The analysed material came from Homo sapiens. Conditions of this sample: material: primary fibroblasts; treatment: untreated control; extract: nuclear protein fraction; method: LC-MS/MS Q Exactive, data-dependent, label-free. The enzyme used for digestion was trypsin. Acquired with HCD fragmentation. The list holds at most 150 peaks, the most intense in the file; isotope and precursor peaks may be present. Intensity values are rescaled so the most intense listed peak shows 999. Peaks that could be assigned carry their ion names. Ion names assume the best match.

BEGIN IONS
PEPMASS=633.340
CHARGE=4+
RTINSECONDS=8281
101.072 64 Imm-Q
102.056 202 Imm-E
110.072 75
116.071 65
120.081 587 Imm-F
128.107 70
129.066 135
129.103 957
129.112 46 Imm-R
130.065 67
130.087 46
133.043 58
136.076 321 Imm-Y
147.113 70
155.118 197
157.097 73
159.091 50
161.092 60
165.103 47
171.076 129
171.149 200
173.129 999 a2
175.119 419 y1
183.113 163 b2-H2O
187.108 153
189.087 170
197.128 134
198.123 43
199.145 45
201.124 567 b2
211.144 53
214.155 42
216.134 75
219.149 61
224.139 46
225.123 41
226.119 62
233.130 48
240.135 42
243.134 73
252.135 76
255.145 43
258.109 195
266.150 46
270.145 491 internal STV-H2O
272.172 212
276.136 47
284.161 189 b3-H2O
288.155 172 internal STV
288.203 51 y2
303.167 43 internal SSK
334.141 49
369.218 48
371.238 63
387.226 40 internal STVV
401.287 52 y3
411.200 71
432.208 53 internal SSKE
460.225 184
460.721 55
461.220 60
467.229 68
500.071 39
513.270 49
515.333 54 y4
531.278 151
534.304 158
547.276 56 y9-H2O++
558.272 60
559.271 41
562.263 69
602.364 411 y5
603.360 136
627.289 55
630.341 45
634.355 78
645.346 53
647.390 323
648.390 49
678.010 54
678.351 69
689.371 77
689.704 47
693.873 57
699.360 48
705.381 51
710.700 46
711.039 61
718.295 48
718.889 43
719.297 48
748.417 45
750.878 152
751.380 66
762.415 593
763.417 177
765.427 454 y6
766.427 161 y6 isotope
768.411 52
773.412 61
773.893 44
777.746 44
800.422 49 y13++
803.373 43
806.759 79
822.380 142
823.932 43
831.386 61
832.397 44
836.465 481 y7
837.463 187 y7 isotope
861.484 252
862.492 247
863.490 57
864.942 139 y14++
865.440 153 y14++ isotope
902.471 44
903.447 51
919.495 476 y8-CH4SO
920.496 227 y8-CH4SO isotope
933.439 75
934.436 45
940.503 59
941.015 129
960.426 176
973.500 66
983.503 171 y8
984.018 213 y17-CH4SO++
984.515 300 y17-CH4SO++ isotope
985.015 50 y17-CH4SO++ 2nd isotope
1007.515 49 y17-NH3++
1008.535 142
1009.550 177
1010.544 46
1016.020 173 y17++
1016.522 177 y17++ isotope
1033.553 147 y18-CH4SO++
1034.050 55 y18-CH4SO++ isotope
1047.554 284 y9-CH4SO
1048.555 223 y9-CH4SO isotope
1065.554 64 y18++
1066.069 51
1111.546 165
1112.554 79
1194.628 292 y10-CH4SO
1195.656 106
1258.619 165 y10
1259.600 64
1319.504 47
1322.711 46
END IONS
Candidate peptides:
#1 ISTVVSSKEVNKFQM[Oxidation]AYSNLLR [0.99]
Modified residues: oxidation on M15; Formula: C111H184N30O35S; Calculated mass: 2529.3261 Da; Protein match: Signal recognition particle 14 kDa protein (SRP14, P37108); Position in protein: 67-88; Observed mass: 2529.331 Da